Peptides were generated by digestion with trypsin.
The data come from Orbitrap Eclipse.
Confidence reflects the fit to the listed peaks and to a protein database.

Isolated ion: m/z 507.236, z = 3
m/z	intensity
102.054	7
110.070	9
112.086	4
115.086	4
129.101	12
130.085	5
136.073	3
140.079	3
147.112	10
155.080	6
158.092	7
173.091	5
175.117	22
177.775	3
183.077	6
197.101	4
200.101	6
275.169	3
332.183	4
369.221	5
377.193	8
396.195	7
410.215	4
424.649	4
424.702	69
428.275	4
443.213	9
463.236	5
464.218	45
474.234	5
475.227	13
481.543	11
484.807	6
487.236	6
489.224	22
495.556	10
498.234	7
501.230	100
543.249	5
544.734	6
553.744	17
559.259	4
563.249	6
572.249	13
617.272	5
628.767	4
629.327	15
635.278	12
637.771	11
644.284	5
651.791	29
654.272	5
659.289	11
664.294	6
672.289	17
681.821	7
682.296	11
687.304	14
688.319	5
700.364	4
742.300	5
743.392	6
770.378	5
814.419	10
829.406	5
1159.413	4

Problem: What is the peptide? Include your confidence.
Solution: EAGREEGREEMAR
Certainty: 0.99

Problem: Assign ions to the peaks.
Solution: y1 = 175.117, y3 = 377.193, y5 = 635.278, y6++ = 396.195, y7++ = 424.702, y8++ = 489.224, y9++ = 553.744, y12+++ = 464.218, b5 = 543.249, b6 = 672.289, b8++ = 443.213, b10++ = 572.249, b11++ = 637.771, y1-NH3 = 158.092, y5-H2O = 617.272, y9-H2O++ = 544.734, y11-NH3++ = 651.791, y12-NH3++ = 687.304, b2-H2O = 183.077, b6-H2O = 654.272, b10-H2O++ = 563.249, b11-H2O++ = 628.767, a1 = 102.054, a2 = 173.091, precursor-H2O+++ = 501.230, imm R-NH3 = 112.086